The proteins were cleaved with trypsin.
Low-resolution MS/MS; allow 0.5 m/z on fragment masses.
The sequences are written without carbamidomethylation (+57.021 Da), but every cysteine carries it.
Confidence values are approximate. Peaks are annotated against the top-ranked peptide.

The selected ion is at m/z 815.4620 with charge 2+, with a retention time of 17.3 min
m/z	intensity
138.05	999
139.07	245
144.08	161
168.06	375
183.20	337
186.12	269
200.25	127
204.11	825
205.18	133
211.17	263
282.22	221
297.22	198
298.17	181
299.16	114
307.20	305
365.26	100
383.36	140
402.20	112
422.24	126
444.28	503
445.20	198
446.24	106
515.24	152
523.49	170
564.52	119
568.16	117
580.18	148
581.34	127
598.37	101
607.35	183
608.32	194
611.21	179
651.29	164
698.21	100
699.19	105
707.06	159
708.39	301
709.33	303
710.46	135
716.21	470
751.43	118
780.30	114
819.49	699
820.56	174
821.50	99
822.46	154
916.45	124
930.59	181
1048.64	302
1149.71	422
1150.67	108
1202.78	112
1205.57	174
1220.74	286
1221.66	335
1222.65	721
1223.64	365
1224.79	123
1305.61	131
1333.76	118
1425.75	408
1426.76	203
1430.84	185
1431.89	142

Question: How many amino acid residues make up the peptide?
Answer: A total of 16 residues.

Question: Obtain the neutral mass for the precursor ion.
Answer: First m/z − 1.00728, then × 2: 1628.909 Da.

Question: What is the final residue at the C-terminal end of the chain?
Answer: Lysine (K)

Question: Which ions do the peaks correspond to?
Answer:
422.24	y4
651.29	y6 +KT
819.49	y8 +PA
1048.64	y10 +TQ
1149.71	y11 +T
1220.74	y12 +A
1333.76	y13 +L
1430.84	y14 +P
716.21	y14(2+)
780.30	y15(2+) +K
200.25	b2 +AK
297.22	b3 +P
699.19	b14(2+)
930.59	y9-NH3
183.20	b2-NH3
564.52	b6-H2O
820.56	y8 isotope
1150.67	y11 isotope
1431.89	y14 isotope

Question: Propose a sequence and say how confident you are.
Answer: AKPLATTQPAKTSTSK 0.99

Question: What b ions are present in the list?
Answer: b2, b3 and b14.

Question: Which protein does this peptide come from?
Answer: Microtubule-associated protein 4 (Map4, P27546), residues 672 to 687.